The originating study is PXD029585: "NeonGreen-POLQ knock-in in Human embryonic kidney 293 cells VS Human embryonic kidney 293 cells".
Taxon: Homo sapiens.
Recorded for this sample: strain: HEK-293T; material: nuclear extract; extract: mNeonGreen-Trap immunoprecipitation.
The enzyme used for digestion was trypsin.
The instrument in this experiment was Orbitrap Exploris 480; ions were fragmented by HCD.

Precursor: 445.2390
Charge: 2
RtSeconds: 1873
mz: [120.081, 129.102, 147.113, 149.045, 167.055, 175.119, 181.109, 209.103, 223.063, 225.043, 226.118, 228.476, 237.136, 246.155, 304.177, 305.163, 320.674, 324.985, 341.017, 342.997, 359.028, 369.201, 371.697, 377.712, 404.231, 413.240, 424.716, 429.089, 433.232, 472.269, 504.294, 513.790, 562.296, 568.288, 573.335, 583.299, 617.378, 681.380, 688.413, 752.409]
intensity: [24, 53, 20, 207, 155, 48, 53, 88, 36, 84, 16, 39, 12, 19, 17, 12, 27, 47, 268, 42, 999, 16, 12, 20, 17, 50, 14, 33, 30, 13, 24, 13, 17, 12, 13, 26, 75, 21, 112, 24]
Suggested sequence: HALM(ox)VFR (90%)
Modified residues: oxidation on M4 | Theoretical neutral mass: 888.4640 Da | Cleavages seen: 4 of 6 | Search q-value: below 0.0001 | Taxon: Homo sapiens
Peak identities:
120.081 → imm. F
175.119 → y1
181.109 → a2
209.103 → b2
304.177 → b3-H2O
305.163 → y2-NH3
404.231 → y3-NH3
413.240 → parent-CH4SO 2+
504.294 → y4-CH4SO
568.288 → b5
617.378 → y5-CH4SO
681.380 → y5
688.413 → y6-CH4SO
752.409 → y6